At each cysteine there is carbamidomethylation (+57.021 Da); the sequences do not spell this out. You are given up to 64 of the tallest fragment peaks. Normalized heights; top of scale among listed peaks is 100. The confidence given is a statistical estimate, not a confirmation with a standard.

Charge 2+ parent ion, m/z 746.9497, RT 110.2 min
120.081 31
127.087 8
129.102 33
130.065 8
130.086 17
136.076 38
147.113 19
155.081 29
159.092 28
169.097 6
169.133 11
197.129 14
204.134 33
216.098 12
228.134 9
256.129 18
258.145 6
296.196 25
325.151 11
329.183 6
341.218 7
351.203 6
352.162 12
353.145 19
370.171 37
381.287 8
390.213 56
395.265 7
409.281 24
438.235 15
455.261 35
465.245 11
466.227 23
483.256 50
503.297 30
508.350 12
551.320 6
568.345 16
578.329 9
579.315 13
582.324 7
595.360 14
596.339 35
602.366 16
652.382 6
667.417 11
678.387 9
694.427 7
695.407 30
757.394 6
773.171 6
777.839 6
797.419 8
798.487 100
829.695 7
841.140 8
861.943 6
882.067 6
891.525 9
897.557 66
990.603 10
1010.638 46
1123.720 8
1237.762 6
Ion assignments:
y1 147.113
y2 204.134
y3 390.213
y4 503.297
y5 602.366
y7 798.487
y8 897.557
y9 1010.638
y10 1123.720
y11 1237.762
b2 155.081
b3 256.129
b4 370.171
b5 483.256
b6 596.339
b7 695.407
b9 891.525
b10 990.603
y1-18 129.102
y1-17 130.086
b4-18 352.162
b4-17 353.145
b5-18 465.245
b5-17 466.227
b6-18 578.329
b6-17 579.315
b7-17 678.387
a2 127.087
a3 228.134
a5 455.261
a6 568.345
a7 667.417
internal VP-28 169.133
internal VP 197.129
internal TN 216.098
internal VPV 296.196
internal TNL 329.183
internal NLI 341.218
internal VPVV 395.265
internal IVPV 409.281
internal PVVLW 595.360
internal PVVLWG 652.382
imm. W 159.092
Likeliest peptide: PGTNLIVPVVLWGK
P(correct): 99%
Modified residues: none
Molecular formula: C72H117N17O17
Precursor error: +2.4 ppm
Explained intensity: 82%
Neutral mass: 1491.885 Da
Order not shown by the fragments: P1-G2, P8-V9

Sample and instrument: Taxon: Trichoplusia ni. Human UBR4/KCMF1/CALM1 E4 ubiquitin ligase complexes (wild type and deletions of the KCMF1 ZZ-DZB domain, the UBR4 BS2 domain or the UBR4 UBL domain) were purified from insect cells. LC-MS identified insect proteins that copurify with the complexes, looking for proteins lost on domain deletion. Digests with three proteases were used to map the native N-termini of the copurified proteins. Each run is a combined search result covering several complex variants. Recorded for this sample: strain: High Five cells; material: purified recombinant human UBR4/KCMF1/CALM1 complex with copurified insect proteins; extract: HisTrap affinity and size-exclusion purification. Proteins were digested with trypsin. Recorded with HCD fragmentation (instrument: Orbitrap Exploris 480).